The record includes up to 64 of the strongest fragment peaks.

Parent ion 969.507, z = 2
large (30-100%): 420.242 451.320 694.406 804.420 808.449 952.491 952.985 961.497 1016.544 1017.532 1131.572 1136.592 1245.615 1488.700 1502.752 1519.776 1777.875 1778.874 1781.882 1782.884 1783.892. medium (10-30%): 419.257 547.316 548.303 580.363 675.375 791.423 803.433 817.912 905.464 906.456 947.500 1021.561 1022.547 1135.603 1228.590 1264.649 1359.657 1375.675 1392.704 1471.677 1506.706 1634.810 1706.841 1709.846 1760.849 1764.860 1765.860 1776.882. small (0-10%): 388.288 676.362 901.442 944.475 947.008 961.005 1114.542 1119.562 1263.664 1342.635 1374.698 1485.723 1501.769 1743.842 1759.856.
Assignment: [TMTpro]-NQQQNVNNNEK[TMTpro]
How sure: 90%
Mods: a TMTpro tag on the N-terminus and a TMTpro tag on K11
Molecular formula: C67[13C]14H134N22[15N]4O28
Explained intensity: 31%
Residues the ladder does not order: none
Assignments: [(451.320, "y(1)"), (580.363, "y(2)"), (694.406, "y(3)"), (808.449, "y(4)"), (1021.561, "y(6)"), (1135.603, "y(7)"), (1263.664, "y(8)"), (1519.776, "y(10)"), (419.257, "b(1)"), (547.316, "b(2)"), (675.375, "b(3)"), (803.433, "b(4)"), (1016.544, "b(6)"), (791.423, "y(4)-NH3"), (905.464, "y(5)-NH3"), (1374.698, "y(9)-NH3"), (1501.769, "y(10)-H2O"), (1502.752, "y(10)-NH3"), (961.005, "precursor-NH3++")]

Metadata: Organism of origin: Plasmodium falciparum 3D7. Sample details: strain: 3D7; material: schizonts; treatment: compound 2 for 2 h then washout for 15 min; extract: phosphopeptides (SMOAC TiO2 and Fe-NTA), high pH reversed-phase fraction; tmt mix: PKG-GFP control, pkg T695A and pkg T695E lines (rapamycin treated), 3 biological x 2 technical replicates; fraction: 4. The protein sample was treated with trypsin for digestion. Fragmentation was carried out by CID, with Orbitrap Eclipse as the instrument.